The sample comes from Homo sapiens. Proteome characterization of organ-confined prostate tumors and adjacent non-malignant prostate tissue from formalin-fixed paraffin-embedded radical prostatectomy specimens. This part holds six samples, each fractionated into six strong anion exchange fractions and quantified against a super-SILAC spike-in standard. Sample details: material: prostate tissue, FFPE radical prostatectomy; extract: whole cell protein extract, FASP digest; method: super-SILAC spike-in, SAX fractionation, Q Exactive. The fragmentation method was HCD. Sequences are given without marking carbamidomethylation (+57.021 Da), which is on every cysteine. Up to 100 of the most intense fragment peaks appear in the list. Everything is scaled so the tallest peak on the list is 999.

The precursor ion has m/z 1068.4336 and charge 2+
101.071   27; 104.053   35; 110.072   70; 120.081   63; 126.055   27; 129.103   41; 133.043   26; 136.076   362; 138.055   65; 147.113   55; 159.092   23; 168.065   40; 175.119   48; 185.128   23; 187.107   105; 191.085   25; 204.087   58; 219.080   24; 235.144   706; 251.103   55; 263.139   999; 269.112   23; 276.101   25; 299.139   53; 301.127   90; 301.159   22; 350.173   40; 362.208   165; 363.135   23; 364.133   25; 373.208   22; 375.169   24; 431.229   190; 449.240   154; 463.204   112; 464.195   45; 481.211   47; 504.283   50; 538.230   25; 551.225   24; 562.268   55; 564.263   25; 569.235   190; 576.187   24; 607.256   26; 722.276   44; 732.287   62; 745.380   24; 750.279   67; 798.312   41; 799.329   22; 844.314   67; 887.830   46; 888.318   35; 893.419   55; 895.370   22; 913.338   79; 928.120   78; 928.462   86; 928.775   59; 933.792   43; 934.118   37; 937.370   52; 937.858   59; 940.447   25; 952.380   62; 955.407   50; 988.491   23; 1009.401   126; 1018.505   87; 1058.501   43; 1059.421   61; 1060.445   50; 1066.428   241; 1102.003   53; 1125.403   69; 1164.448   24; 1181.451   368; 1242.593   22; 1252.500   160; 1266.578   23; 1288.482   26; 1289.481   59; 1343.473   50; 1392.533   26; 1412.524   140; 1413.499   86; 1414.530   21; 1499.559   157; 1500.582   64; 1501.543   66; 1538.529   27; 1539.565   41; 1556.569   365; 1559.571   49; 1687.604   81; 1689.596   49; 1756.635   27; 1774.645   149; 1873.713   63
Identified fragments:
269.112,y2 +SY
569.235,y4 +HY
732.287,y5 +Y
895.370,y6 +Y
952.380,y7 +G
1009.401,y8 +G
1066.428,y9 +G
1181.451,y10 +N[Deamidated]
1252.500,y11 +A
1412.524,y12 +C
1499.559,y13 +S
750.279,y13 2+
1556.569,y14 +G
1687.604,y15 +M
844.314,y15 2+
1774.645,y16 +S
887.830,y16 2+
1873.713,y17 +V
937.370,y17 2+
263.139,b2 +YV
362.208,b3 +V
449.240,b4 +S
955.407,b9
251.103,y2-H2O
551.225,y4-H2O
1164.448,y10-NH3
1539.565,y14-NH3
1756.635,y16-H2O
431.229,b4-H2O
562.268,b5-H2O
235.144,a2
1059.421,precursor-H2O 2+
187.107,VS internal
191.085,SM-CO internal
219.080,SM internal
276.101,SMG internal
301.127,YH internal
363.135,SMGS internal
375.169,VSMG internal
464.195,YYH internal
104.053,M immonium
110.072,H immonium
133.043,C(cam) immonium
136.076,Y immonium
Proposed sequence: YVVSMGSCAN[Deamidated]GGGYYHYSY
Probability correct: 0.99
Molecular formula: C95H126N22O31S2
Calculated monoisotopic mass: 2134.8401 Da
Mass error: +5.9 ppm
Backbone bonds with an ion: 15 of 18
Organism: Homo sapiens
Neutral mass: 2134.853 Da
Residues the ladder does not order: Y1-V2, H16-Y17, S18-Y19